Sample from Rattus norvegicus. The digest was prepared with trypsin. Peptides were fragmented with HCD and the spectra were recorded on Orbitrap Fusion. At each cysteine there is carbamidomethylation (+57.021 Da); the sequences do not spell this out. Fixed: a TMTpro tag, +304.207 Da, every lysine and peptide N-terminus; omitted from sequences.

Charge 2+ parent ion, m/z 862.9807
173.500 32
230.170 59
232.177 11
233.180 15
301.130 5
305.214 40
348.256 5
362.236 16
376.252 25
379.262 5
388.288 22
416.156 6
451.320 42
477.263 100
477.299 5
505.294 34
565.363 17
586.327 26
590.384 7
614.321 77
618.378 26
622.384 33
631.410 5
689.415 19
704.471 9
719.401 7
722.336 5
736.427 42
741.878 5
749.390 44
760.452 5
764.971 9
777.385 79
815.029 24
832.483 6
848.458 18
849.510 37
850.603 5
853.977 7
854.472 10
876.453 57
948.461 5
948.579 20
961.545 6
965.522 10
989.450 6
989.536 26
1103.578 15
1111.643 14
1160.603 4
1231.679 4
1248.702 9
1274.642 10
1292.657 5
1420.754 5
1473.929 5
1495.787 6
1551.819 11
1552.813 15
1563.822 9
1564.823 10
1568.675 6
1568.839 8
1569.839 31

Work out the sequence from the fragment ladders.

Precursor record: m/z 862.9807 | charge 2+ | neutral mass 1723.947 Da.

From a start of water plus a proton (19.018), the y ions read from the C-terminal end:
y1 451.320: +432.302 = K(+304.21)
y2 565.363: +114.043 = N
y3 622.384: +57.021 = G
y4 736.427: +114.043 = N
y5 849.510: +113.083 = L/I
y6 948.579: +99.069 = V
y7 1111.643: +163.064 = Y
y8 1248.702: +137.059 = H
Last y ion to whole peptide (MH+): 476.25 = a gap, perhaps D + G, after taking off the terminal +304.21

b ladder from the N-terminus, baseline proton = 1.007:
b1 362.236: +361.229 = G with the terminal +304.21
b2 477.263: +115.027 = D
b3 614.321: +137.058 = H
b4 777.385: +163.064 = Y
b5 876.453: +99.068 = V
b6 989.536: +113.083 = L/I
b7 1103.578: +114.042 = N
b8 1160.603: +57.025 = G
b9 1274.642: +114.039 = N
Mass difference, last b ion to MH+ minus H2O: 432.30 = K(+304.21)

Assigned peptide GDHYVLNGNK, theoretical mass 1723.950 Da. The masses do not tell L from I, so that choice is not read from the ladders.

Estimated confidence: near certain
Peak annotations:
301.130,internal-HY
305.214,tag ion
362.236,b1+
416.156,internal-DHY
451.320,y1+
477.263,b2+
565.363,y2+
586.327,a3+
614.321,b3+
622.384,y3+
719.401,y4-NH3+
736.427,y4+
749.390,a4+
777.385,b4+
832.483,y5-NH3+
848.458,a5+
849.510,y5+
853.977,prec-H2O++
854.472,prec-NH3++
876.453,b5+
948.579,y6+
961.545,a6+
989.536,b6+
1103.578,b7+
1111.643,y7+
1160.603,b8+
1231.679,y8-NH3+
1248.702,y8+
1274.642,b9+